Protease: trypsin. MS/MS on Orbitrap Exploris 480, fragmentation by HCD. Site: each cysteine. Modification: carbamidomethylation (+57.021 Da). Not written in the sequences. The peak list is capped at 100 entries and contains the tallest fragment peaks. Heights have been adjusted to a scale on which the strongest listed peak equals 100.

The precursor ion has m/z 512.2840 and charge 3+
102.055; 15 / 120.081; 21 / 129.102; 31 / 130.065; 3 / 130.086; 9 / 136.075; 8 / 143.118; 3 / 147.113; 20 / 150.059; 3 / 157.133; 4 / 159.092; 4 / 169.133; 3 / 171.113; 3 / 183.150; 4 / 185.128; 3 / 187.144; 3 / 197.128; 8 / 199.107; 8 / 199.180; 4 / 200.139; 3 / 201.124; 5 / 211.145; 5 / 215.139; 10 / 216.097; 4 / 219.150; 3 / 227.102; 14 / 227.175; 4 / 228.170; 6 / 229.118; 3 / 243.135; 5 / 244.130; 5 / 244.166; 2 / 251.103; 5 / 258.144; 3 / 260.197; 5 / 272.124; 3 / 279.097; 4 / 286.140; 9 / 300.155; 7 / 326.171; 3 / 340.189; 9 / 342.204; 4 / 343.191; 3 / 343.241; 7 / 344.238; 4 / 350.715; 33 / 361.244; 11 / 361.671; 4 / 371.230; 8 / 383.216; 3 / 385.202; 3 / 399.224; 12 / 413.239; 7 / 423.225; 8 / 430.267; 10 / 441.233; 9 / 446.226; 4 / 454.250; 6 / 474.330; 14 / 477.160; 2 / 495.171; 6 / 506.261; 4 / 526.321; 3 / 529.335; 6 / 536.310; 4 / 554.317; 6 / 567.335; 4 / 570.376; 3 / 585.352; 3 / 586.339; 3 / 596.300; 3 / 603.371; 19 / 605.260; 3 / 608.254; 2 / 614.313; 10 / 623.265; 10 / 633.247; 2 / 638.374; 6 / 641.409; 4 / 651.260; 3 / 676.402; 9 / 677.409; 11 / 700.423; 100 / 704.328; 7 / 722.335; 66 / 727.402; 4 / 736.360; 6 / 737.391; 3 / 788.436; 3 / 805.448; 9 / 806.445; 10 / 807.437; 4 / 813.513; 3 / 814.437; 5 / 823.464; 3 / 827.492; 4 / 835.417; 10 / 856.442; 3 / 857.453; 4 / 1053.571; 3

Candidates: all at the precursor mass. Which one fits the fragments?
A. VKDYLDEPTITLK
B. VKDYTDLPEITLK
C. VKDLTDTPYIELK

B, which is VKDYTDLPEITLK. b and y ions that find a matching peak: 7 for A, 13 for B and 4 for C.

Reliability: 99%
Fragment assignments: 102.055 imm. E, 129.102 y1-H2O, 130.086 y1-NH3, 136.075 imm. Y, 147.113 y1, 187.144 internal-IT-CO, 197.128 internal-IT-H2O, 199.107 internal-PE-CO, 201.124 internal-DL-CO, 211.145 b2-NH3, 215.139 internal-IT, 227.102 internal-PE, 228.170 b2, 229.118 internal-DL, 243.135 internal-EI, 251.103 internal-DY-CO, 260.197 y2, 279.097 internal-DY, 326.171 b3-NH3, 340.189 internal-LPE, 342.204 y6-NH3²⁺, 350.715 y6²⁺, 361.244 y3, 361.671 b6²⁺, 441.233 internal-PEIT, 474.330 y4, 495.171 internal-DYTD, 506.261 b4, 554.317 internal-PEITL, 586.339 y5-NH3, 603.371 y5, 700.423 y6, 704.328 b6-H2O, 722.335 b6, 813.513 y7, 835.417 b7
Likely interfering peptide: DKTTPALEFVSPVK [z=3] - 244.130 b2, 430.267 y4, 446.226 b4, 529.335 y5, 614.313 b6, 676.402 y6, 727.402 b7, 805.448 y7, 856.442 b8